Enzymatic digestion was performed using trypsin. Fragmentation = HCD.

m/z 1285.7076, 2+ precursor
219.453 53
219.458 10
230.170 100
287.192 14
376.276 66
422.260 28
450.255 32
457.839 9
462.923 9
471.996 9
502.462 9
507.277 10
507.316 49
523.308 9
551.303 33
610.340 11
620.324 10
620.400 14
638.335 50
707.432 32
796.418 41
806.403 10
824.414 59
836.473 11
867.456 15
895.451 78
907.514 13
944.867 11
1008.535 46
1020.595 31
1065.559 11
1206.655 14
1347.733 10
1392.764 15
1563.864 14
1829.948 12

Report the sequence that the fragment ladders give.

Charge 2+ and m/z 1285.7076 put the neutral mass of the precursor at 2569.401 Da.

From the C-terminus, the y series, with water plus one proton (19.018) as its origin:
y1 376.276: +357.258 = K(+229.16)
y2 507.316: +131.040 = M
y3 620.400: +113.084 = L/I
y4 707.432: +87.032 = S
y5 836.473: +129.041 = E
y6 907.514: +71.041 = A
y7 1020.595: +113.081 = L/I
y ion 1206.655: +186.060 = tentatively W, or A + D, or E + G, order unknown
y ion 1392.764: +186.109 = tentatively S + V, order unknown
The last y ion falls 1177.64 short of MH+, which corresponds to an open gap

The b series goes from the N-terminus, and its starting value is a proton (1.007):
b1 287.192: +286.185 = G with the terminal +229.16
b2 450.255: +163.063 = Y
b3 551.303: +101.048 = T
b4 638.335: +87.032 = S
b5 824.414: +186.079 = W
b6 895.451: +71.037 = A
b7 1008.535: +113.084 = L/I
b8 1065.559: +57.024 = G

The complement of y 1392.764 lies 113.09 from b 1065.559: L/I

Together the steps give (+229.16)-GYTSWALGL[gap 186.109][gap 186.060]LAESLMK(+229.16), with each open stretch written as its mass. L is written for L/I.

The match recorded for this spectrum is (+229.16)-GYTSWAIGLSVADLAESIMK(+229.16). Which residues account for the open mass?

Gap 186.109 -> SV (186.100)
Gap 186.060 -> AD (186.064)
Calculated mass 2569.387 Da; observed 2569.401 Da.

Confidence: 0.99
Ions assigned:
- 230.170: cleaved tag
- 895.451: b6
- 376.276: y1
- 824.414: b5
- 638.335: b4
- 507.316: y2
- 1008.535: b7
- 796.418: a5
- 551.303: b3
- 450.255: b2
- 707.432: y4
- 1020.595: y7
- 422.260: a2
- 867.456: a6
- 1392.764: y11
- 287.192: b1
- 1206.655: y9
- 620.400: y3
- 907.514: y6
- 836.473: y5
- 1065.559: b8
- 610.340: a4
- 806.403: b5-H2O
- 620.324: b4-H2O
- 523.308: a3